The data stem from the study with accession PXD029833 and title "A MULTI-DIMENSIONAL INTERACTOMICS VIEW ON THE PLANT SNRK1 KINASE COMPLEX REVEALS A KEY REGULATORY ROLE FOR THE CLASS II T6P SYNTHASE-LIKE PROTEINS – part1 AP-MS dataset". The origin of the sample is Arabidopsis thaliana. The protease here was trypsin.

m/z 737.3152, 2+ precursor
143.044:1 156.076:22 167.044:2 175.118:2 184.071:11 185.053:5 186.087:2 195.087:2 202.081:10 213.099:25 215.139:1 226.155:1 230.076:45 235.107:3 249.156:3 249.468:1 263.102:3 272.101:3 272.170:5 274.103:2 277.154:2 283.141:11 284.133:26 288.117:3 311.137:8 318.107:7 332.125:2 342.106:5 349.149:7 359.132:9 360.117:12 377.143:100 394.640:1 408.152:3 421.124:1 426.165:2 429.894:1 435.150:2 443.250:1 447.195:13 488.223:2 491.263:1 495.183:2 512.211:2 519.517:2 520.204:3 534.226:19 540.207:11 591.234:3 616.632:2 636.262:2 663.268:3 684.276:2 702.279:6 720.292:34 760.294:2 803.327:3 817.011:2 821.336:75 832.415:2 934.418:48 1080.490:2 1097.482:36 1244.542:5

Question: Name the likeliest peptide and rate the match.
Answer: NDFYITGESYAGH
Chance of being right: 0.99

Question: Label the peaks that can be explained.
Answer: y1 (156.076) | y2-H2O (195.087) | a2 (202.081) | y2 (213.099) | internal IT (215.139) | b2 (230.076) | internal YA (235.107) | internal YI-CO (249.156) | internal DF (263.102) | internal GES (274.103) | internal YI (277.154) | internal FY-CO (283.141) | y3 (284.133) | internal TGE (288.117) | internal FY (311.137) | a3 (349.149) | b3-H2O (359.132) | b3-NH3 (360.117) | b3 (377.143) | internal DFY (426.165) | y4 (447.195) | a4 (512.211) | y5 (534.226) | b4 (540.207) | b5-NH3 (636.262) | y6 (663.268) | y7-H2O (702.279) | y7 (720.292) | y8-H2O (803.327) | y8 (821.336) | y9 (934.418) | y10 (1097.482) | y11 (1244.542)

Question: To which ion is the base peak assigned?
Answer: The peak at m/z 377.143 belongs to b3, i.e. the first 3 residues (NDF), charge 1+.

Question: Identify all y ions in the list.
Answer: y1, y2, y3, y4, y5, y6, y7, y8, y9, y10 and y11.

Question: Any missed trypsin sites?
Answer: No missed cleavages.

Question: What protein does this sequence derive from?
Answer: Serine carboxypeptidase-like 48 (SCPL48, Q56WF8), residues 223 to 235; number of other genes with the same peptide: 5.